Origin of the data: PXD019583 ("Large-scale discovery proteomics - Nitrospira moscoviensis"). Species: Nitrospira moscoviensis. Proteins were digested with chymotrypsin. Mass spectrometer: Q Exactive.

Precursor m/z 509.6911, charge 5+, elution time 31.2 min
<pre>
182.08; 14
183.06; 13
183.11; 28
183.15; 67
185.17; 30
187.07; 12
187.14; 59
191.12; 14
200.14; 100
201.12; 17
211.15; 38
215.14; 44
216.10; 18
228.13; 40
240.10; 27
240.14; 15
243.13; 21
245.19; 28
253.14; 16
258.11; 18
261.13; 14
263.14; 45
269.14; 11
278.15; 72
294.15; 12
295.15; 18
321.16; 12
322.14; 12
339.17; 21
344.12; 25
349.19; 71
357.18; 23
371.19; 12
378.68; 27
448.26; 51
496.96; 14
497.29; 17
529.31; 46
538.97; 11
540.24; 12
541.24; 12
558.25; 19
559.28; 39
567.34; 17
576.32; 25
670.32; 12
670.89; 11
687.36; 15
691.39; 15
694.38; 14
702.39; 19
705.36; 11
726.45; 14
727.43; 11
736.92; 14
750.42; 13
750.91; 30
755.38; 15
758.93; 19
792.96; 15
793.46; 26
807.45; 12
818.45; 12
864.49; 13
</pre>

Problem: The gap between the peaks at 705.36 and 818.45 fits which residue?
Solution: The step is 113.09; leucine or isoleucine (L/I) has residue mass 113.08 and matches it.

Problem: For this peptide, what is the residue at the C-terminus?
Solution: Methionine, i.e. M.

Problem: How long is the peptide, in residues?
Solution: 22 residues long.

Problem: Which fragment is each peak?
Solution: 278.15: y_2 +KM, 349.19: y_3 +A, 448.26: y_4 +V, 576.32: y_5 +Q, 705.36: y_6 +E, 818.45: y_7 +L, 228.13: b_2 +IN, 357.18: b_3 +E, 726.45: b_6 +KKI, 702.39: b_12++, 758.93: b_13++ +L, 807.45: b_14++ +P, 261.13: y_2-NH3, 687.36: y_6-H2O, 339.17: b_3-H2O, 750.42: b_13-NH3++, 200.14: a_2, 371.19: int LEQ

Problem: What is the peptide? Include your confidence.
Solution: INEKKISSM(ox)KDLLPILEQVAKM - 99%

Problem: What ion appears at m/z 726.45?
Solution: The ion b_6 gives the peak at m/z 726.45; it corresponds to the first 6 residues (INEKKI), charge 1+.

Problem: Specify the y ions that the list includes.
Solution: y2, y3, y4, y5, y6 and y7.